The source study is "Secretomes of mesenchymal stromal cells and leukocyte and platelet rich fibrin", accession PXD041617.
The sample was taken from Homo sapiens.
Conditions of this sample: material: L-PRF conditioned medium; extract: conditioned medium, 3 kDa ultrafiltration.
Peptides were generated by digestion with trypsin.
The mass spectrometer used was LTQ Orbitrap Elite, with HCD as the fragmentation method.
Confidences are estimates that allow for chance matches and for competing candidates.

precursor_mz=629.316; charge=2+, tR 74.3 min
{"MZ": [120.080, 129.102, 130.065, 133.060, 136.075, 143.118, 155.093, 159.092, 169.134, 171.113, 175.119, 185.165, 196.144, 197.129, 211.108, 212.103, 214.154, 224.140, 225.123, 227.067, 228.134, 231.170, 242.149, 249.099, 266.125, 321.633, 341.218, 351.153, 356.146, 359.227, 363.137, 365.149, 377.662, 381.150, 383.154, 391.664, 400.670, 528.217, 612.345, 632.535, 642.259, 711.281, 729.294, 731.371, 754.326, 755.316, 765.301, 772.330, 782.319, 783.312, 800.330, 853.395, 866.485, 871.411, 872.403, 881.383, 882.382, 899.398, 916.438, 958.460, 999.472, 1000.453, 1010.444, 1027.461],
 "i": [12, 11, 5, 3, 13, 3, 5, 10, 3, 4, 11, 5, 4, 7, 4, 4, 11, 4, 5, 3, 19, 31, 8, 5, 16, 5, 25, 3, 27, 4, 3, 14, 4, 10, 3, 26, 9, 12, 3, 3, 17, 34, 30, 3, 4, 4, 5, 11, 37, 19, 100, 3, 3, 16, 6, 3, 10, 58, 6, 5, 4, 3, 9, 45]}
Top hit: HQDFNSAVQLV
Estimated probability: 99%
Formula: C55H84N16O18 | Share of listed intensity explained: 78% | Bond coverage: 8 of 10 | Protein's organism: Homo sapiens | Observed mass: 1256.617 Da | Cleavage: one end was not made by the enzyme
Ions assigned: {"y2+": 231.170, "y3+": 359.227, "b2+": 266.125, "b3+": 381.150, "b4+": 528.217, "b5+": 642.259, "b5++": 321.633, "b6+": 729.294, "b6++": 365.149, "b7+": 800.330, "b7++": 400.670, "b8+": 899.398, "b9+": 1027.461, "y3-H2O+": 341.218, "b2-NH3+": 249.099, "b3-H2O+": 363.137, "b6-H2O+": 711.281, "b6-H2O++": 356.146, "b7-H2O+": 782.319, "b7-NH3+": 783.312, "b7-H2O++": 391.664, "b8-H2O+": 881.383, "b8-NH3+": 882.382, "b9-NH3+": 1010.444, "a7+": 772.330, "internal-AV-CO": 143.118, "internal-AV": 171.113, "internal-QL-CO": 214.154, "internal-VQ": 228.134, "internal-QL": 242.149, "immonium F": 120.080}